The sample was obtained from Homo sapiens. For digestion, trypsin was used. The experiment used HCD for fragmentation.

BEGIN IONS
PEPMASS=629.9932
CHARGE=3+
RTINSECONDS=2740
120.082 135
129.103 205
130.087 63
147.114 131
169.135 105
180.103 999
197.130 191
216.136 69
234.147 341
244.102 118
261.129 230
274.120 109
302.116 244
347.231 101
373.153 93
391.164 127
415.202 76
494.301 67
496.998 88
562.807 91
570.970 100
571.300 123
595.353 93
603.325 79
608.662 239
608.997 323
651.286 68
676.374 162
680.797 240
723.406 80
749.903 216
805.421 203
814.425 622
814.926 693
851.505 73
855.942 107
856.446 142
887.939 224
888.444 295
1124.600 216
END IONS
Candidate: LM[Oxidation]EFNLGTDKQTFLSK, probability 0.99
Elemental formula: C84H134N20O27S
Monoisotopic mass: 1886.9448 Da
Error: +6.9 ppm
Matched intensity: 71%
From protein: Exocyst complex component 5 (EXOC5, O00471)
Position in protein: 321-336
Measured neutral mass: 1886.958 Da
Annotated peaks: 147.11: y1; 234.15: y2; 347.23: y3; 494.30: y4; 595.35: y5; 723.41: y6; 851.51: y7; 1124.60: y10; 562.81: y10++; 676.37: y12++; 749.90: y13++; 814.43: y14++; 887.94: y15++; 261.13: b2; 651.29: b5; 129.10: y1-H2O; 130.09: y1-NH3; 216.14: y2-H2O; 805.42: y14-H2O++; 855.94: y15-CH4SO++; 197.13: b2-CH4SO; 608.66: parent-CH4SO+++; 373.15: internal EFN-H2O; 391.16: internal EFN; 120.08: immonium F; 609.00: parent-CH4SO+++ isotope; 814.93: y14++ isotope; 856.45: y15-CH4SO++ isotope; 888.44: y15++ isotope